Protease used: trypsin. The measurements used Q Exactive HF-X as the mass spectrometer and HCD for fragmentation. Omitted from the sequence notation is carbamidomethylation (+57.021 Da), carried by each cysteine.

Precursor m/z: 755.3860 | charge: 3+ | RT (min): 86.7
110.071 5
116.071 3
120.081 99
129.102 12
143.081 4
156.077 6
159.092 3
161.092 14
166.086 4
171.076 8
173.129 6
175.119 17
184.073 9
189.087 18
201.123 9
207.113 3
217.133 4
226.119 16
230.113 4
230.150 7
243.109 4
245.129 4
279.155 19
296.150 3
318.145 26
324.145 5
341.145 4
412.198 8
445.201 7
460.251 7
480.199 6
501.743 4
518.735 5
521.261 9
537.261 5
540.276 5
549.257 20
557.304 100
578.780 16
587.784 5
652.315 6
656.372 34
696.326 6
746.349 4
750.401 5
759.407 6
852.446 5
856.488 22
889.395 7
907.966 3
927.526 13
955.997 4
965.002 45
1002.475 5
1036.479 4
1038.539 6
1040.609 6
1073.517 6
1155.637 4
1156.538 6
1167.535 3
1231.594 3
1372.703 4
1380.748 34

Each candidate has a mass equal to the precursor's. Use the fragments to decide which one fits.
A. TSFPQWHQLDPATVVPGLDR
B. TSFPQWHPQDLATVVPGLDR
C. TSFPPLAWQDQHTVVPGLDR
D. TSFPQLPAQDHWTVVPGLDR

Answer B: TSFPQWHPQDLATVVPGLDR.

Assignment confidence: 99%
Explained peaks: 110.071 [imm H], 120.081 [imm F], 159.092 [imm W], 161.092 [a2], 171.076 [b2-H2O], 173.129 [int(TV-CO)], 175.119 [y1], 189.087 [b2], 201.123 [int(TV)], 217.133 [int(FP-CO)], 226.119 [int(PQ)], 245.129 [int(FP)], 279.155 [y5²⁺], 296.150 [int(WH-CO)], 318.145 [b3-H2O], 324.145 [int(WH)], 341.145 [int(PQD)], 412.198 [int(PQW)], 460.251 [y4], 540.276 [y5-NH3], 549.257 [int(PQWH)], 557.304 [y5], 656.372 [y6], 696.326 [b12-NH3²⁺], 746.349 [b13-H2O²⁺], 750.401 [y14-H2O²⁺], 759.407 [y14²⁺], 852.446 [y15²⁺], 856.488 [y8], 907.966 [y16-NH3²⁺], 927.526 [y9], 955.997 [y17-H2O²⁺], 965.002 [y17²⁺], 1038.539 [y18²⁺], 1040.609 [y10], 1155.637 [y11], 1380.748 [y13]